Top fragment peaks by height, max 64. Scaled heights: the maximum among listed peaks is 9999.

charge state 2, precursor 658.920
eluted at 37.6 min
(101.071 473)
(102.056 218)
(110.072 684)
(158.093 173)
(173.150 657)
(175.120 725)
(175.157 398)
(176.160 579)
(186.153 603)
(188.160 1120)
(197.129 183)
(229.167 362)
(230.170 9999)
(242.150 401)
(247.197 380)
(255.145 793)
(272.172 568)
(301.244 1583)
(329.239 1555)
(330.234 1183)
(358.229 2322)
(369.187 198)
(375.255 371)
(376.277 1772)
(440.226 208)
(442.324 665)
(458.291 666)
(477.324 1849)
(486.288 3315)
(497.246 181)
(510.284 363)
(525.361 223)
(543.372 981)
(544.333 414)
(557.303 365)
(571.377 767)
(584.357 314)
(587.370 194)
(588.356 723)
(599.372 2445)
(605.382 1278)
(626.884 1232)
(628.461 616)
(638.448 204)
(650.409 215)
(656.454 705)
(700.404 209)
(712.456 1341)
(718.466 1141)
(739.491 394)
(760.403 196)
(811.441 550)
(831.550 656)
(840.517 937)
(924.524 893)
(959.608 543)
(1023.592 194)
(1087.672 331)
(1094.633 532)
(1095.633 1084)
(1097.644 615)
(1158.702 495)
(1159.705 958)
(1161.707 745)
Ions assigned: 101.071 (imm. Q), 230.170 (intact tag), 330.234 (a1), 358.229 (b1), 376.277 (y1), 458.291 (a2), 477.324 (y2), 486.288 (b2), 571.377 (a3), 587.370 (y3-H2O), 588.356 (y3-NH3), 599.372 (b3), 605.382 (y3), 650.409 (precursor-NH3++), 712.456 (b4), 718.466 (y4), 831.550 (y5), 840.517 (b5), 959.608 (y6)
Suggested sequence: (tmt)-QQLLQTK(tmt)
P(correct): 99%
Modifications: a TMT 6/10/11-plex tag on the N-terminus and a TMT 6/10/11-plex tag on K7; Explained intensity: 56%; Bonds covered: 6 of 6; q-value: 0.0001; Source protein: Dystrophin (Dmd, P11531); Protein positions: 1853-1859

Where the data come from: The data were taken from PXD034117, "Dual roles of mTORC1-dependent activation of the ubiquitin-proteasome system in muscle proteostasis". The origin of the sample is Mus musculus. Recorded for this sample: material: skeletal muscle. The enzyme used for digestion was trypsin. The spectra were recorded on Q Exactive HF.